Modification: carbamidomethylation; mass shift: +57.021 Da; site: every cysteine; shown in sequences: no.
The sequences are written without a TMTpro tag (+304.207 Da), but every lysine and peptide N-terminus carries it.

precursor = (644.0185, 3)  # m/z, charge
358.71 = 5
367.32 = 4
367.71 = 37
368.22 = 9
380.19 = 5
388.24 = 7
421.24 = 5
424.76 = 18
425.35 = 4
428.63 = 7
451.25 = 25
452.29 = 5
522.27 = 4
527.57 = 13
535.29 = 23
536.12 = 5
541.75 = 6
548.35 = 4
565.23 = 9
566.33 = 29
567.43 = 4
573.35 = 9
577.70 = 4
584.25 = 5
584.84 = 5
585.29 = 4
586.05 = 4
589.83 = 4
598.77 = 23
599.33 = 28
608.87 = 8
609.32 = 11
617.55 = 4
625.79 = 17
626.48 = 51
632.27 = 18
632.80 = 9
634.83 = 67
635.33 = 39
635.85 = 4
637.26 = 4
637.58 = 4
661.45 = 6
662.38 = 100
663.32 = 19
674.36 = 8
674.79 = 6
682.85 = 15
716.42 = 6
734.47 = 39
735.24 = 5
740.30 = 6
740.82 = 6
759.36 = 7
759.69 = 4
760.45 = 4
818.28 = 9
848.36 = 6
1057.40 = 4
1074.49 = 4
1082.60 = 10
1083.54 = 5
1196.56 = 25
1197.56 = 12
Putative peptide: ELDPPPENPADK [99%]
Molecular formula: C73[13C]14H138N16[15N]4O28; Theoretical neutral mass: 1929.0341 Da; Error: -0.2 ppm; Bond coverage: 7 of 11; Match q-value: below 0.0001; Protein's organism: Streptomyces formicae; Observed mass: 1929.034 Da
Explained peaks: 451.25: y1, 566.33: y2, 734.47: y4, 367.71: y4++, 424.76: y5++, 1074.49: y7, 634.83: y9++, 662.38: b3, 759.36: b4, 1082.60: b7, 541.75: b7++, 1196.56: b8, 598.77: b8++, 682.85: b10++, 548.35: y2-H2O, 716.42: y4-H2O, 625.79: y9-H2O++, 589.83: b8-H2O++, 452.29: y1 isotope, 567.43: y2 isotope, 663.32: b3 isotope, 1083.54: b7 isotope, 1197.56: b8 isotope

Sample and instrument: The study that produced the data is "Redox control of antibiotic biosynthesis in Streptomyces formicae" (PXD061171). The sample originates from Streptomyces formicae. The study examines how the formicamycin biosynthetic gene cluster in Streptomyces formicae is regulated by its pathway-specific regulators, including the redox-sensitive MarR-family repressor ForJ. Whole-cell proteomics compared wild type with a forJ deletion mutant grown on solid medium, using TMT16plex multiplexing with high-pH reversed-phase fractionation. Sample conditions: material: whole-cell biomass; medium: SFM agar; time: 5 days growth. Protein digestion was performed with trypsin. Fragmentation: CID; instrument: Orbitrap Eclipse. Low-resolution MS/MS; allow 0.5 m/z on fragment masses.